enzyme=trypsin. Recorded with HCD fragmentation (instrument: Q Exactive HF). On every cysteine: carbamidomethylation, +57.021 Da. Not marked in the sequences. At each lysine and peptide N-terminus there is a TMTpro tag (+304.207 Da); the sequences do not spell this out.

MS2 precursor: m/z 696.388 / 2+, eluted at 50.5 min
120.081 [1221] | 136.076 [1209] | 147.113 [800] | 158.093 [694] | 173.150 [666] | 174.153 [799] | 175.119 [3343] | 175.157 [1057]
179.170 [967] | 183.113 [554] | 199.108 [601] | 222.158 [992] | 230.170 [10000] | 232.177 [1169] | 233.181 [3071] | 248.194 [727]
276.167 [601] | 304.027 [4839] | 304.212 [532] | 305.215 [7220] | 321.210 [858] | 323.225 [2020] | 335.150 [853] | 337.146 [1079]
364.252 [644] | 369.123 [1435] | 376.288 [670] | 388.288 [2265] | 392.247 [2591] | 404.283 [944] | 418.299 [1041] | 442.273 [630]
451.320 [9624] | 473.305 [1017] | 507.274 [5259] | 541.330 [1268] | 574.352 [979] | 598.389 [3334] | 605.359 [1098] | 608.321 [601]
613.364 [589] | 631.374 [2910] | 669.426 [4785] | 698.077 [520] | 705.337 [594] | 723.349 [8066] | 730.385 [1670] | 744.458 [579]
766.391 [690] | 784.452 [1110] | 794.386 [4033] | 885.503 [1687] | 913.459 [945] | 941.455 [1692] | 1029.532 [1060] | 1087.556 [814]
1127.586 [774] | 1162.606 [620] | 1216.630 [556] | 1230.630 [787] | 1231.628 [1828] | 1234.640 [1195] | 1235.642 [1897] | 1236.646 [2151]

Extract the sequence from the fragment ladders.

Precursor: m/z 696.388; charge: 2+; neutral mass: 1390.761 Da.

y ladder as read from the C-terminus, with water plus a proton (19.018) as the base:
y1 451.320: +432.302 = K(+304.21)
y2 598.389: +147.069 = F
y3 669.426: +71.037 = A
y4 784.452: +115.026 = D
y5 885.503: +101.051 = T
Mass difference, last y ion to MH+: 506.27 = a gap that may be A + M, or D + S, after taking off the terminal +304.21 (this step gives no order)

Beginning at a proton (1.007), read the b ions from the N-terminus:
b1 392.247: +391.240 = S with the terminal +304.21
b2 507.274: +115.027 = D
b3 608.321: +101.047 = T
b4 723.349: +115.028 = D
b5 794.386: +71.037 = A
b6 941.455: +147.069 = F
Step from the final b ion to the whole peptide (MH+ - H2O): 432.30 = K(+304.21)

The sequence assigned to this spectrum is SDTDAFK, and its computed mass is 1390.759 Da.

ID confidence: 99%
Ions assigned: 451.320 y1, 598.389 y2, 669.426 y3, 784.452 y4, 885.503 y5, 392.247 b1, 507.274 b2, 608.321 b3, 723.349 b4, 794.386 b5, 941.455 b6, 705.337 b4-H2O, 364.252 a1, 766.391 a5, 913.459 a6, 120.081 imm(F), 305.215 whole tag